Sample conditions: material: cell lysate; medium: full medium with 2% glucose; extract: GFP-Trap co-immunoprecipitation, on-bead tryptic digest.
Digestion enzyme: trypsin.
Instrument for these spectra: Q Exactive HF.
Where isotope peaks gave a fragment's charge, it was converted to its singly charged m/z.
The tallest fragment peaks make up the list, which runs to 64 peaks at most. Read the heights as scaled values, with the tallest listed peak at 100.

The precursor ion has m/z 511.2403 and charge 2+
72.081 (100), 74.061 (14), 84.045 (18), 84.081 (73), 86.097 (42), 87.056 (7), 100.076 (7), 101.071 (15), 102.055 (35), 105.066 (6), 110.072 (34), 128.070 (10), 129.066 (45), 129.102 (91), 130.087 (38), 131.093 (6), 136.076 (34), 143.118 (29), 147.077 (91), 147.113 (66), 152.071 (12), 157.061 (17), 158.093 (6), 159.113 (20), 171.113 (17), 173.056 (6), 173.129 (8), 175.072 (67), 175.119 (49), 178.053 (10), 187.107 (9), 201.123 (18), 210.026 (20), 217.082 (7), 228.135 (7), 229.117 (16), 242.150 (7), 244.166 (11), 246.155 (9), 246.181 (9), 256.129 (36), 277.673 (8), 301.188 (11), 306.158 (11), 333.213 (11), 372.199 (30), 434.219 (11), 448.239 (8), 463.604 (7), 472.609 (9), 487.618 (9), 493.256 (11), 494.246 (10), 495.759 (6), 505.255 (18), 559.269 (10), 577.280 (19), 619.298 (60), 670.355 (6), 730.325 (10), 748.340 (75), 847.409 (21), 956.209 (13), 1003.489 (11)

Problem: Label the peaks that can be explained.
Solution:
175.119 → y1
306.158 → y2
434.219 → y3
505.255 → y4
619.298 → y5
748.340 → y6
847.409 → y7
175.072 → b2
158.093 → y1-NH3
730.325 → y6-H2O
157.061 → b2-H2O
256.129 → b3-H2O
147.077 → a2
72.081 → immonium V
84.045 → immonium E-H2O
87.056 → immonium N
101.071 → immonium Q
102.055 → immonium E

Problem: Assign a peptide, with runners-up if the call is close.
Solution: SSVENAQMR
ID confidence: very strong

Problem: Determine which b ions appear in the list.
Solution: b2.

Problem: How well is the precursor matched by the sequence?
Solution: Calculated m/z: 511.2402; error: +0.2 ppm.

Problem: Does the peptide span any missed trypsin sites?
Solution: It has none.